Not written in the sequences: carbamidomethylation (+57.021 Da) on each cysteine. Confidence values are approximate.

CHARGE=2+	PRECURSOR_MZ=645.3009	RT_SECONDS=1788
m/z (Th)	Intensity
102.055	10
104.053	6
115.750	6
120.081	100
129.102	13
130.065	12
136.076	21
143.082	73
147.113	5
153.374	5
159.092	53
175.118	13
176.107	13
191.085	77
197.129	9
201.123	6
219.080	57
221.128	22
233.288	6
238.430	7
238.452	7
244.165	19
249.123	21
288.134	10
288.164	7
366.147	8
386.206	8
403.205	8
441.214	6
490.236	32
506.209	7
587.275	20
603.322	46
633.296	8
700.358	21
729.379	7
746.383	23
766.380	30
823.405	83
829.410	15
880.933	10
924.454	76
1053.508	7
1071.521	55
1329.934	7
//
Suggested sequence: SMFTGYLSNNR (confident)
Mods: none; Monoisotopic mass: 1288.5870 Da; Protein match: Selenoprotein N (SELENON, Q9NZV5); Measured neutral mass: 1288.587 Da; Order not shown by the fragments: S1-M2
Annotated peaks: 175.118 [y1] | 403.205 [y3] | 490.236 [y4] | 603.322 [y5] | 766.380 [y6] | 823.405 [y7] | 924.454 [y8] | 1071.521 [y9] | 219.080 [b2] | 366.147 [b3] | 1053.508 [y9-H2O] | 506.209 [b5-H2O] | 191.085 [a2] | 201.123 [int. LS] | 221.128 [int. FT-CO] | 249.123 [int. FT] | 104.053 [Imm-M] | 120.081 [Imm-F] | 136.076 [Imm-Y]

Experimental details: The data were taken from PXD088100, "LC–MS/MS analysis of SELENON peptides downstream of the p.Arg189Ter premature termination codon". The sample was obtained from Homo sapiens. Recorded for this sample: strain: HEK293; material: cultured cells; genotype: expressing wild-type SELENON (FLAG-tagged); treatment: sodium selenite; dose: 1 µM; extract: whole-cell lysate, gel-separated. The proteins were cleaved with trypsin. Recorded with HCD fragmentation (instrument: Q Exactive).